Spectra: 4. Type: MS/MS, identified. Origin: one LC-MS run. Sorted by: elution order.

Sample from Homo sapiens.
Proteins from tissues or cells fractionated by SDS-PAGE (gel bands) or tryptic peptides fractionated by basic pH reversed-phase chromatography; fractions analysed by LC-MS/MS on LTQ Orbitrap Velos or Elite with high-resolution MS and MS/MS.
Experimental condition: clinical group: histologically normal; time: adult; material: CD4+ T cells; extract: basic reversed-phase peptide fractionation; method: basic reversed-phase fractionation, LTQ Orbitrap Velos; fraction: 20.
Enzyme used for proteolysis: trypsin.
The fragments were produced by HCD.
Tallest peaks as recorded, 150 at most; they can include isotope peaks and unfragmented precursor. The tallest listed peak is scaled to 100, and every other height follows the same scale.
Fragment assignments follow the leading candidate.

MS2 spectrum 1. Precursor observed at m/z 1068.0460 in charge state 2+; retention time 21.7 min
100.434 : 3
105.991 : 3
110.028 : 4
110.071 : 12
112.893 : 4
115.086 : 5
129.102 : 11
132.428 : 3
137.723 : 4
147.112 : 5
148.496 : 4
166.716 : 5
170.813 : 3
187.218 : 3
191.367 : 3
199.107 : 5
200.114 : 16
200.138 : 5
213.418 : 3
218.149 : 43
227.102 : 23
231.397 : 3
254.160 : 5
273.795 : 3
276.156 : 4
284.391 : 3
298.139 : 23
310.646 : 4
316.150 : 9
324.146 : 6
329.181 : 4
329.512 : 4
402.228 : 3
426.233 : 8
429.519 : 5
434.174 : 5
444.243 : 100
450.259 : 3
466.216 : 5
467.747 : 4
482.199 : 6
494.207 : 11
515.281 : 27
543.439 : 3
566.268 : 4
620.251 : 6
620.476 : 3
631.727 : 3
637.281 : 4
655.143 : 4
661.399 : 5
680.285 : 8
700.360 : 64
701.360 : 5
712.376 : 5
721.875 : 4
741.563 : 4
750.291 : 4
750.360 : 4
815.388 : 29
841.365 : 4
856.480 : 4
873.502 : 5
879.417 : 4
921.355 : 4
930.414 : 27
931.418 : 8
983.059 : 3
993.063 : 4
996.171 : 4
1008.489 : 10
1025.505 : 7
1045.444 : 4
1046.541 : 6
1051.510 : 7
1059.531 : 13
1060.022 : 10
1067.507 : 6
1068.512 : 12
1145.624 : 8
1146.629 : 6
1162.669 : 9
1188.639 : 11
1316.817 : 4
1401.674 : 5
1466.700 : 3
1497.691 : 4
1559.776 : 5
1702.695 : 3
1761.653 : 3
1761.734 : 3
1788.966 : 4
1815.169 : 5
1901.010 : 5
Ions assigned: {"129.102": "y1-H2O", "147.112": "y1", "199.107": "int(PE-CO)", "200.114": "b1", "200.138": "y2-H2O", "218.149": "y2", "227.102": "int(PE)", "254.160": "int(RP)", "298.139": "int(APE)", "316.150": "int(VTD)", "329.181": "y3-H2O", "426.233": "y4-H2O", "444.243": "y4", "515.281": "y5", "700.360": "y7", "701.360": "y7 isotope", "815.388": "y8", "873.502": "b7-NH3", "930.414": "y9", "931.418": "y9 isotope", "1045.444": "y10", "1059.531": "parent-NH3++", "1188.639": "b10-NH3"}
Rank 1: (+43.01)-RPLRPQVVTDDDGQAPEAK
Match confidence: 0.99
Not ruled out: none close

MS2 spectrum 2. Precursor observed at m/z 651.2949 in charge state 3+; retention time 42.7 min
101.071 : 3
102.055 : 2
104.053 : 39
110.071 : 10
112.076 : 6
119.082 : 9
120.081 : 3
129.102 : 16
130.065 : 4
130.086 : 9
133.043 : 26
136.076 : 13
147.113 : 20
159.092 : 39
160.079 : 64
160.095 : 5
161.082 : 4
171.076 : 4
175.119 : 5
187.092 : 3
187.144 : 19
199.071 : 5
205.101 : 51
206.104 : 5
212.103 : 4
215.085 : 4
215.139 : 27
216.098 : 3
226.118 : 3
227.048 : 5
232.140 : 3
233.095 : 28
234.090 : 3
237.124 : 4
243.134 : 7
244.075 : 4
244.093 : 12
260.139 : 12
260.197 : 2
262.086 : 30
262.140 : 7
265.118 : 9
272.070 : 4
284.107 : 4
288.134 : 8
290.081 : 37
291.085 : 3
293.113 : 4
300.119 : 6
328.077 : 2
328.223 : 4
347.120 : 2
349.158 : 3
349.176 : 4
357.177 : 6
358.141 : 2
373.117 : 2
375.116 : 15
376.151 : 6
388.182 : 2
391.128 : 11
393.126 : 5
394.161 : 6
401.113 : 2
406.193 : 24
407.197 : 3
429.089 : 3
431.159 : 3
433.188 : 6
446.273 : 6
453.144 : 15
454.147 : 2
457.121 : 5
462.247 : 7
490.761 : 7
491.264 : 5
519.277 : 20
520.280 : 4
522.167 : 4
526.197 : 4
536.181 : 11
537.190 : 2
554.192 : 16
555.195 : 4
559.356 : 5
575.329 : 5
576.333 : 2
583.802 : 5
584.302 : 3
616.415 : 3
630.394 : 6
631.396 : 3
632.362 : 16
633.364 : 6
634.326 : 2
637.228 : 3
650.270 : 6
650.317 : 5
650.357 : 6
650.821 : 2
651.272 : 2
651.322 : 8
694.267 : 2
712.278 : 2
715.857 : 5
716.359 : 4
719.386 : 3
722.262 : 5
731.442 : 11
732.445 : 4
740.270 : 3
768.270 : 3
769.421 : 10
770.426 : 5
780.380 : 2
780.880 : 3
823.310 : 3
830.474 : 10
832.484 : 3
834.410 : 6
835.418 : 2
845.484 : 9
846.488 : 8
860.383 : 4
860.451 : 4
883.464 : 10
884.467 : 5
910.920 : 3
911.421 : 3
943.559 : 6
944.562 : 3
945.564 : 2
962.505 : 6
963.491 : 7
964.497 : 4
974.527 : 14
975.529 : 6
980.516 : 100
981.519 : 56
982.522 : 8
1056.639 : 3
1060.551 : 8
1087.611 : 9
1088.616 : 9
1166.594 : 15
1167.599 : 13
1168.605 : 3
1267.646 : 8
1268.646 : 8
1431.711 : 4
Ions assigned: {"102.055": "E immonium", "104.053": "M immonium", "110.071": "H immonium", "129.102": "y1-H2O", "130.086": "y1-NH3", "133.043": "C(cam) immonium", "136.076": "Y immonium", "147.113": "y1", "159.092": "W immonium", "160.095": "W immonium isotope", "205.101": "a2", "206.104": "a2 isotope", "212.103": "int(PN)", "215.085": "b2-H2O", "233.095": "b2", "234.090": "int(TC(+57.02)-CO)", "237.124": "int(YT-CO)", "244.075": "int(TC(+57.02)-H2O)", "260.139": "y5++", "262.086": "int(TC(+57.02))", "262.140": "y2", "265.118": "int(YT)", "272.070": "int(C(+57.02)E-H2O)", "288.134": "int(TW)", "290.081": "int(C(+57.02)E)", "291.085": "int(C(+57.02)E) isotope", "293.113": "int(EY)", "373.117": "int(TC(+57.02)E-H2O)", "375.116": "b3-H2O", "376.151": "int(EYT-H2O)", "388.182": "y4-H2O", "391.128": "int(TC(+57.02)E)", "393.126": "b3", "394.161": "int(EYT)", "406.193": "y4", "407.197": "y4 isotope", "453.144": "int(C(+57.02)EY)", "454.147": "int(C(+57.02)EY) isotope", "462.247": "int(PNHL)", "490.761": "y9++", "491.264": "y9++ isotope", "519.277": "y5", "520.280": "y5 isotope", "522.167": "b4", "554.192": "int(TC(+57.02)EY)", "555.195": "int(TC(+57.02)EY) isotope", "575.329": "int(PNHLL)", "576.333": "int(PNHLL) isotope", "583.802": "y10++", "584.302": "y10++ isotope", "632.362": "y6", "633.364": "y6 isotope", "634.326": "y11++", "715.857": "y12++", "716.359": "y12++ isotope", "768.270": "b6-H2O", "769.421": "y7", "770.426": "y7 isotope", "780.380": "y13++", "780.880": "y13++ isotope", "883.464": "y8", "884.467": "y8 isotope", "910.920": "y15++", "911.421": "y15++ isotope", "962.505": "y9-H2O", "963.491": "y9-NH3", "964.497": "y9-NH3 isotope", "980.516": "y9", "981.519": "y9 isotope", "982.522": "y9 2nd isotope", "1166.594": "y10", "1167.599": "y10 isotope", "1168.605": "y10 2nd isotope", "1267.646": "y11", "1268.646": "y11 isotope"}
Rank 1: MTC(+57.02)EYTWPNHLLGSDK
Match confidence: 0.99
Not ruled out: none close

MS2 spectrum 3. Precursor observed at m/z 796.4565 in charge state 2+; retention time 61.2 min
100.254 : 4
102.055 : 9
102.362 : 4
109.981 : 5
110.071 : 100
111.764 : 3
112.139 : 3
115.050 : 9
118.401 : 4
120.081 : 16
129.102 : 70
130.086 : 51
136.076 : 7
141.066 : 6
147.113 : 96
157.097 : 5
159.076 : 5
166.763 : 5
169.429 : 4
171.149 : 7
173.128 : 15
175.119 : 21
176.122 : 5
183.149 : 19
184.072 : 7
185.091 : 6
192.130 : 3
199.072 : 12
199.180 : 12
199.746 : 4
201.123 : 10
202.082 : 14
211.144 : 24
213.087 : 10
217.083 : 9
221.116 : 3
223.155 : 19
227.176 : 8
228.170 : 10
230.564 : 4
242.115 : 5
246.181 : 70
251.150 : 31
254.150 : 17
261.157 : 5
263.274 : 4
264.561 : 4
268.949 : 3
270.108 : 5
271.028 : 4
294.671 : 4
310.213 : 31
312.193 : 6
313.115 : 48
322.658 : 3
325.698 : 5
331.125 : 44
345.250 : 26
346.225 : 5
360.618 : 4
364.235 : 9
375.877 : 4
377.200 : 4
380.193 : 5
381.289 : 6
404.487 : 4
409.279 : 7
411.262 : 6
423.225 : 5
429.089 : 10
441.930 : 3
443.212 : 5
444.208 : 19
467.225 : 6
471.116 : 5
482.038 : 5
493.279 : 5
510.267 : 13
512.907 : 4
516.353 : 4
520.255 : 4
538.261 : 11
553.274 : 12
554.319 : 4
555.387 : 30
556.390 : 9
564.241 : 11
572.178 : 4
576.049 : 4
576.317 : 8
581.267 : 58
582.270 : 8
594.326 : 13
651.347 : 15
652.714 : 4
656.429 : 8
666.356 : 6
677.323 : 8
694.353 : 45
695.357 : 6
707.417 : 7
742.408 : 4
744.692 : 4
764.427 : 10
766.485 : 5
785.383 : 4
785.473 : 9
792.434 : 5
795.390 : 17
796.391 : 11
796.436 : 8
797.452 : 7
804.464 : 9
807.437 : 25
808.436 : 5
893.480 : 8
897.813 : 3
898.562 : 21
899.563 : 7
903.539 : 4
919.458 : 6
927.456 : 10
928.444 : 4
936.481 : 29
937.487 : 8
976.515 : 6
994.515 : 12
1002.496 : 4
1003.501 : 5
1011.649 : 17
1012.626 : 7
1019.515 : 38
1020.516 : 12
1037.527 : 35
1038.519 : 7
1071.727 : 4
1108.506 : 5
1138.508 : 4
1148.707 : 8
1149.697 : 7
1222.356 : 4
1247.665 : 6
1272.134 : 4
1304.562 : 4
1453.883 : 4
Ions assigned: {"102.055": "E immonium", "110.071": "H immonium", "115.050": "b1", "129.102": "y1-H2O", "130.086": "y1-NH3", "147.113": "y1", "183.149": "int(PL-CO)", "184.072": "b2-H2O", "199.072": "int(SE-H2O)", "199.180": "int(LL-CO)", "202.082": "b2", "211.144": "int(PL)", "217.083": "int(SE)", "223.155": "int(LH-CO)", "227.176": "int(LL)", "228.170": "y2-H2O", "246.181": "y2", "251.150": "int(LH)", "310.213": "int(PLV)", "312.193": "int(TPL)", "313.115": "b3-H2O", "331.125": "b3", "345.250": "y3", "364.235": "int(LHL)", "380.193": "int(ELH)", "409.279": "int(PLVV)", "411.262": "int(TPLV)", "444.208": "b4", "467.225": "int(SELH)", "493.279": "int(ELHL)", "510.267": "b9-H2O++", "553.274": "a5", "555.387": "y5", "556.390": "y5 isotope", "581.267": "b5", "582.270": "b5 isotope", "656.429": "y6", "666.356": "a6", "694.353": "b6", "695.357": "b6 isotope", "785.473": "y7", "807.437": "b7", "808.436": "b7 isotope", "898.562": "y8", "899.563": "y8 isotope", "936.481": "b8", "937.487": "b8 isotope", "1011.649": "y9", "1019.515": "b9-H2O", "1020.516": "b9-H2O isotope", "1037.527": "b9", "1148.707": "y10", "1247.665": "b11"}
Rank 1: (+43.01)-ASELHLLETPLVVK
Match confidence: 0.99
Not ruled out: none close

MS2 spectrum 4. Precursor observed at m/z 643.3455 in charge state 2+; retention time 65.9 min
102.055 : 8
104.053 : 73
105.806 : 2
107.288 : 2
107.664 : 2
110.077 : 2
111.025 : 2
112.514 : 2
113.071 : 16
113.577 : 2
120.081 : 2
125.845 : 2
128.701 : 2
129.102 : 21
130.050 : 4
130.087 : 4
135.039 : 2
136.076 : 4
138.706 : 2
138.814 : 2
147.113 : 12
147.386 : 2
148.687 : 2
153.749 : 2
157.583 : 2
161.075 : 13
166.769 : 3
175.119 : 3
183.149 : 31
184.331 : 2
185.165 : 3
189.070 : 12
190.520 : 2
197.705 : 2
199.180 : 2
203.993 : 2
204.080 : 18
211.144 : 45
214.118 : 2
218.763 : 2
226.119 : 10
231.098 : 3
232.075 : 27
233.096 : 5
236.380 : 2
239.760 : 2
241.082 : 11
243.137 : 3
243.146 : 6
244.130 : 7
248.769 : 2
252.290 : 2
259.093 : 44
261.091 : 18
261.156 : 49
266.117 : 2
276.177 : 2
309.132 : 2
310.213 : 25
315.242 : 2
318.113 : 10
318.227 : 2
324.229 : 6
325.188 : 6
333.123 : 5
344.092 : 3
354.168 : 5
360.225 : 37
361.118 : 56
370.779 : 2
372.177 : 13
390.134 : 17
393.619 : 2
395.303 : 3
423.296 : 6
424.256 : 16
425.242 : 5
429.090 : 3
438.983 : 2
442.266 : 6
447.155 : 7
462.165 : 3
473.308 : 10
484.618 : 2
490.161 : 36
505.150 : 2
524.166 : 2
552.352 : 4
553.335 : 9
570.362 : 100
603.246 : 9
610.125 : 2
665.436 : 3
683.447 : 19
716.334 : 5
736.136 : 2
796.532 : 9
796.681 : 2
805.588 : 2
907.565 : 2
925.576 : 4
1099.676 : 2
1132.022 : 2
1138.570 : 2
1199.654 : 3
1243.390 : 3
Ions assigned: {"102.055": "E immonium", "104.053": "M immonium", "129.102": "y1-H2O", "130.087": "y1-NH3", "147.113": "y1", "183.149": "int(IP-CO)", "204.080": "a2", "211.144": "int(IP)", "214.118": "int(VN)", "231.098": "int(EE-CO)", "232.075": "b2", "233.096": "int(ME-CO)", "241.082": "int(EE-H2O)", "243.146": "y2-H2O", "244.130": "y2-NH3", "259.093": "int(EE)", "261.091": "int(ME)", "261.156": "y2", "310.213": "int(PLV)", "324.229": "int(LIP)", "333.123": "a3", "354.168": "int(EEL-H2O)", "360.225": "y3", "361.118": "b3", "372.177": "int(EEL)", "390.134": "int(MEE)", "423.296": "int(IPLV)", "424.256": "int(PLVN)", "462.165": "a4", "473.308": "y4", "490.161": "b4", "553.335": "y5-NH3", "570.362": "y5", "603.246": "b5", "683.447": "y6", "716.334": "b6", "796.532": "y7", "907.565": "y8-H2O", "925.576": "y8"}
Rank 1: (+43.01)-GMEELIPLVNK
Match confidence: 0.99
Not ruled out: none close